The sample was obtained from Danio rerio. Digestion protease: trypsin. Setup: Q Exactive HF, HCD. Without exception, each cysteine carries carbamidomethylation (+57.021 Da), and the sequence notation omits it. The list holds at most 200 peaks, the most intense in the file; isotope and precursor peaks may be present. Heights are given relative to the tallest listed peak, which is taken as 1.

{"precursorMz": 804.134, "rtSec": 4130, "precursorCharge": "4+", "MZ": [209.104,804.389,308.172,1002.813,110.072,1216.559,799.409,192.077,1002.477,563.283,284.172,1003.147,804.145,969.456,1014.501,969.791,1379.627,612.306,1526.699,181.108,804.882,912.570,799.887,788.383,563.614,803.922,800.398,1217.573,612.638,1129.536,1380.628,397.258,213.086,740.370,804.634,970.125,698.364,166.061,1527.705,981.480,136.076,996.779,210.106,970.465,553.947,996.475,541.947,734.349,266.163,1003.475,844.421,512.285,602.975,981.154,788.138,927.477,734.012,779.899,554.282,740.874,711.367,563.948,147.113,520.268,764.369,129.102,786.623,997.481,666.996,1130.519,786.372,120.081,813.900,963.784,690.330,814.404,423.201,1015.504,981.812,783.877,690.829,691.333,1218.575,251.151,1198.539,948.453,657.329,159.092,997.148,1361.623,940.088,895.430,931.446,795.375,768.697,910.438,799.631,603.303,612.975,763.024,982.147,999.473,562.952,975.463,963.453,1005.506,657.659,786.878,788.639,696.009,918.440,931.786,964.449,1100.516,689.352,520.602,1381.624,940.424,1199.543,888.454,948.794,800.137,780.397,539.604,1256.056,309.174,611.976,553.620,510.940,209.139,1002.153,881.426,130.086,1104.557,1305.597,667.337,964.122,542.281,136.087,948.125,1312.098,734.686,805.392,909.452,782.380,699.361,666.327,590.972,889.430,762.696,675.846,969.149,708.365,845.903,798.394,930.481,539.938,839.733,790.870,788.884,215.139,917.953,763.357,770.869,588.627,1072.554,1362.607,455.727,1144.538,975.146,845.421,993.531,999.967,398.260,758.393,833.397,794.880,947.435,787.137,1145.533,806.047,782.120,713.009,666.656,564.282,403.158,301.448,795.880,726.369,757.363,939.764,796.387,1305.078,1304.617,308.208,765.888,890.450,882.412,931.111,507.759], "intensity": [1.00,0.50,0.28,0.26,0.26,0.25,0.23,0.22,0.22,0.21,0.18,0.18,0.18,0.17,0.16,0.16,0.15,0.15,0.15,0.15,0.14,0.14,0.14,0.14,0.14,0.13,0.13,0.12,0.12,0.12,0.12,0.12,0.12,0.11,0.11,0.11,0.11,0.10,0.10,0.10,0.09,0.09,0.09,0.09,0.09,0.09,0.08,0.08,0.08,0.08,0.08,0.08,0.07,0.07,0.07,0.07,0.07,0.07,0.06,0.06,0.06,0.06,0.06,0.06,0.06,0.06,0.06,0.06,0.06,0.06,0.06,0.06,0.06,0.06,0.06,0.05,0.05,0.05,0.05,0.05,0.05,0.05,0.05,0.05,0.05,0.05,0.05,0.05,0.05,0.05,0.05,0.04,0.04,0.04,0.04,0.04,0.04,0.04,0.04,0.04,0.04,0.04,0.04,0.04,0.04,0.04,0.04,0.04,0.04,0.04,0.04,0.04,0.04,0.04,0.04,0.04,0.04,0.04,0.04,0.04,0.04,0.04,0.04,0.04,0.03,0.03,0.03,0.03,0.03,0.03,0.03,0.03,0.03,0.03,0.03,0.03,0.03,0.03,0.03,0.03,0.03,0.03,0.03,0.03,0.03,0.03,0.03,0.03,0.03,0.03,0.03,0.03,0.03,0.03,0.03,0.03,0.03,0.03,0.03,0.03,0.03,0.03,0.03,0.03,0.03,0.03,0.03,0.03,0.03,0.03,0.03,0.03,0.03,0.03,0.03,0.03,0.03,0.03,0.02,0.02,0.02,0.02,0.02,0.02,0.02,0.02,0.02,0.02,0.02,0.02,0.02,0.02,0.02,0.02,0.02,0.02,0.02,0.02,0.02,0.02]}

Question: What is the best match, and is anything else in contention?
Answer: AHVN(+0.98)GETVVRPLM(+15.99)HEFYSDSQTWDIHK
Certainty: 0.90
Runners-up: AHVN(+0.98)GETVVRP(+15.99)LMHEFYSDSQTWDIHK, 0.10
These differ only in where the modification sits.

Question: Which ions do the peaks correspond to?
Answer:
- b2, 209.104
- b3, 308.172
- y25^3+ 13C, 1002.813
- imm(H), 110.072
- y10, 1216.559
- y6, 799.409
- y25^3+, 1002.477
- b15^3+, 563.283
- y2, 284.172
- y25^3+ 13C2, 1003.147
- y24^3+, 969.456
- y8, 1014.501
- y24^3+ 13C, 969.791
- y11, 1379.627
- b16^3+, 612.306
- y12, 1526.699
- a2, 181.108
- p-NH3^4+, 799.887
- p-CH4SO^4+ 13C, 788.383
- b15^3+ 13C, 563.614
- y10 13C, 1217.573
- b16^3+ 13C, 612.638
- y9, 1129.536
- y11 13C, 1380.628
- y3, 397.258
- y24^3+ 13C2, 970.125
- y5, 698.364
- y12 13C, 1527.705
- imm(Y), 136.076
- b2 13C, 210.106
- y24^3+ 13C3, 970.465
- b19^3+ 13C, 734.349
- y2-H2O, 266.163
- y25^3+ 13C3, 1003.475
- b15^2+, 844.421
- y4, 512.285
- p-CH4SO^4+, 788.138
- y7, 927.477
- b19^3+, 734.012
- b14^2+, 779.899
- b13^2+, 711.367
- b15^3+ 13C2, 563.948
- y1, 147.113
- b14^3+, 520.268
- y1-H2O, 129.102
- y26^4+ 13C, 786.623
- y26^4+, 786.372
- imm(F), 120.081
- b4, 423.201
- y8 13C, 1015.504
- y10 13C2, 1218.575
- IH internal, 251.151
- y10-H2O, 1198.539
- imm(W), 159.092
- y11-H2O, 1361.623
- y23^3+ 13C, 931.446
- y7-NH3, 910.438
- p-H2O^4+, 799.631
- b16^3+ 13C2, 612.975
- b17^2+, 999.473
- y26^4+ 13C2, 786.878
- p-CH4SO^4+ 13C2, 788.639
- y23^3+ 13C2, 931.786
- b19^2+, 1100.516
- b14^3+ 13C, 520.602
- y11 13C2, 1381.624
- y10-H2O 13C, 1199.543
- p-NH3^4+ 13C, 800.137
- b14^2+ 13C, 780.397
- b3 13C, 309.174
- y1-NH3, 130.086
- b19^3+ 13C2, 734.686
- y7-H2O, 909.452
- y6-NH3, 782.380
- y5 13C, 699.361
- p-CH4SO^4+ 13C3, 788.884
- b16^2+, 917.953
- y11-NH3, 1362.607
- y7-NH3^2+, 455.727
- y18-H2O^2+, 1144.538
- b17^2+ 13C, 999.967
- y3 13C, 398.260
- b15^3+ 13C3, 564.282
- b24^3+, 939.764
- b9-H2O, 890.450
- y23^3+, 931.111
- y8^2+, 507.759